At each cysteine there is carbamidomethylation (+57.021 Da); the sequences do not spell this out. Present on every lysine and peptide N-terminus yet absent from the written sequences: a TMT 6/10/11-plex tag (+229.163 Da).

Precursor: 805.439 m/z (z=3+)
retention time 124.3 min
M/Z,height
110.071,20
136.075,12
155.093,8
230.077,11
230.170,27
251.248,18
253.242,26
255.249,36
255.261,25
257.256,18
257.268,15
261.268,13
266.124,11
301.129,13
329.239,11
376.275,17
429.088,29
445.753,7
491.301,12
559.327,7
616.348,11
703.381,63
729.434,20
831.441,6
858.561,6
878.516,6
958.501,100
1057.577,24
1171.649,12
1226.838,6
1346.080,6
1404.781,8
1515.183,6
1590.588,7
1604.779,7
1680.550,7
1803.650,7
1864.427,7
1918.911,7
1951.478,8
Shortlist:
1. VTEGLNDVILYHQPDDK (very high, 99%)
Mods: only the fixed ones
Elemental formula: C102[13C]8H174N24[15N]2O34
Monoisotopic mass: 2413.2895 Da
Intensity explained: 55%
Bond coverage: 10 of 16
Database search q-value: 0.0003
Protein match: Synaptotagmin binding, cytoplasmic RNA interacting protein, like (A0A3Q2G3H2)
Residues: 266-282
Order not shown by the fragments: T2-E3, N6-D7, I9-H12, P14-D15
Fragment matches: y1 = 376.275, y2 = 491.301, y4 = 703.381, y5 = 831.441, b1 = 329.239, b3 = 559.327, b4 = 616.348, b5 = 729.434, b7 = 958.501, b8 = 1057.577, int. ND = 230.077, int. HQ = 266.124, int. YH = 301.129, imm. H = 110.071, imm. Y = 136.075, intact tag = 230.170

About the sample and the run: organism=Cyprinodon variegatus. Experimental condition: run type: fraction series; material: liver; sex: male; TMT mix: 5 ethinyl estradiol 100 ng/L pools and 5 solvent control (DMSO) pools; time: 7 days exposure. Proteins were digested with trypsin. What were the spectra measured on? LTQ Orbitrap Elite.